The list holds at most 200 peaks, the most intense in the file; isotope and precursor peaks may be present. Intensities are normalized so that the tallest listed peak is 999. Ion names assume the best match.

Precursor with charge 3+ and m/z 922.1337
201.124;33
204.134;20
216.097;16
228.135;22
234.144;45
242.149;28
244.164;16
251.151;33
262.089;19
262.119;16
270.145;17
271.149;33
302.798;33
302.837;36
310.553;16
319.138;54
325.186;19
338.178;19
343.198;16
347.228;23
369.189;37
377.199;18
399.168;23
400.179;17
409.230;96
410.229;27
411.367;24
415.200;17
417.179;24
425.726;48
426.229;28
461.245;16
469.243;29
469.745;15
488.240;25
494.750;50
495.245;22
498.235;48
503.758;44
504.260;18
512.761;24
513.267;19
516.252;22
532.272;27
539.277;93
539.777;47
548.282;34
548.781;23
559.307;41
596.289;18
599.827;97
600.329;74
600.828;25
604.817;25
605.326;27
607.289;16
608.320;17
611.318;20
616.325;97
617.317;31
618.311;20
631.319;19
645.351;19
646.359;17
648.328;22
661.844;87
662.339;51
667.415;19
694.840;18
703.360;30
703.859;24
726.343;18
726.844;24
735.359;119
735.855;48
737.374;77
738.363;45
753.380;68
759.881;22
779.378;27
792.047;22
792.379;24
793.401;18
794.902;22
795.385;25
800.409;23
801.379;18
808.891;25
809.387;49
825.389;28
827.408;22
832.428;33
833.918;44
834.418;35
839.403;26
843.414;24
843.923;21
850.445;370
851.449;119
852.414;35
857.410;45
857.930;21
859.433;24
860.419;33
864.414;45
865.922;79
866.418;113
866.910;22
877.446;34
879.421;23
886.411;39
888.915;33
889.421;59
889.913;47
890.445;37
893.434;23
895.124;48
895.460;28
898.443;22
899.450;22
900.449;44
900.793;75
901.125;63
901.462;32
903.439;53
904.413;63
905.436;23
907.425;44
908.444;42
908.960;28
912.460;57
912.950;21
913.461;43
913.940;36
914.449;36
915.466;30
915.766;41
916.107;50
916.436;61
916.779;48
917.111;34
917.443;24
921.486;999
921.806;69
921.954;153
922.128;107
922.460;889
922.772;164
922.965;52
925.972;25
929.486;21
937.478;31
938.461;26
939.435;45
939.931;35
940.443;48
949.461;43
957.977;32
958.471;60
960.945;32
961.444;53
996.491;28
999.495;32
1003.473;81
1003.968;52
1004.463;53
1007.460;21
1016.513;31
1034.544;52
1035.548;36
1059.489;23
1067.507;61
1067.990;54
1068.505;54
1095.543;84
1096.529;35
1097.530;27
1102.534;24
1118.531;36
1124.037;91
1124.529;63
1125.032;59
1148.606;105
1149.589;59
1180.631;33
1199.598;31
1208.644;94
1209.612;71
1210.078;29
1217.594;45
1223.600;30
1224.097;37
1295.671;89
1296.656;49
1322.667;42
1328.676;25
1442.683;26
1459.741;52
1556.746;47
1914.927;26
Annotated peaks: 234.144 -> y2, 347.228 -> y3, 559.307 -> y5, 616.325 -> y6, 753.380 -> y7, 377.199 -> y7^2, 461.245 -> y9^2, 1034.544 -> y10, 1148.606 -> y11, 1295.671 -> y12, 648.328 -> y12^2, 1442.683 -> y13, 1556.746 -> y14, 271.149 -> b2, 495.245 -> b4, 608.320 -> b5, 737.374 -> b6, 369.189 -> b6^2, 850.445 -> b7, 425.726 -> b7^2, 937.478 -> b8, 469.243 -> b8^2, 512.761 -> b9^2, 1095.543 -> b10, 548.282 -> b10^2, 1208.644 -> b11, 604.817 -> b11^2, 1322.667 -> b12, 661.844 -> b12^2, 735.359 -> b13^2, 808.891 -> b14^2, 865.922 -> b15^2, 1914.927 -> b17, 957.977 -> b17^2, 905.436 -> y17-H2O^2, 832.428 -> b7-H2O, 503.758 -> b9-H2O^2, 539.277 -> b10-H2O^2, 726.343 -> b13-H2O^2, 726.844 -> b13-NH3^2, 857.410 -> b15-NH3^2, 913.940 -> b16-NH3^2, 949.461 -> b17-NH3^2, 1180.631 -> a11, 900.793 -> prec-CH4SO^3, 922.128 -> prec^3, 201.124 -> int. SL, 228.135 -> int. LN, 262.119 -> int. FN, 338.178 -> int. HSL, 426.229 -> b7^2 isotope, 469.745 -> b8^2 isotope, 504.260 -> b9-H2O^2 isotope, 513.267 -> b9^2 isotope, 539.777 -> b10-H2O^2 isotope, 548.781 -> b10^2 isotope, 735.855 -> b13^2 isotope, 851.449 -> b7 isotope, 866.418 -> b15^2 isotope, 901.125 -> prec-CH4SO^3 isotope, 901.462 -> prec-CH4SO^3 2nd isotope, 914.449 -> b16-NH3^2 isotope, 958.471 -> b17^2 isotope, 1035.548 -> y10 isotope
Putative IDs:
1. NRHSLEISSALNM(ox)FNIAPHGPDISK, probability 99%
Error: +1.1 ppm
Bond coverage: 20 of 24
Source protein: E3 ubiquitin-protein ligase MYCBP2 (Mycbp2, Q7TPH6)
Residues whose order the peaks leave open: N1-R2, H3-S4, P21-D22, S24-K25

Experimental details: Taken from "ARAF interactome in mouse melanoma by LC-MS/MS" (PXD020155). The sample material stems from Mus musculus. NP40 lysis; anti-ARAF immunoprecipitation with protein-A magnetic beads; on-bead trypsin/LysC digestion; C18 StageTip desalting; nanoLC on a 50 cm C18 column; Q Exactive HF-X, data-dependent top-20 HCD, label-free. Experimental condition: strain: NRAS-mutated mouse melanoma cells; material: cultured melanoma cells; medium: HAM F-12 with 10% fetal bovine serum; extract: anti-ARAF immunoprecipitation, on-bead tryptic digest. enzyme=trypsin. Instrument: Q Exactive HF-X, HCD.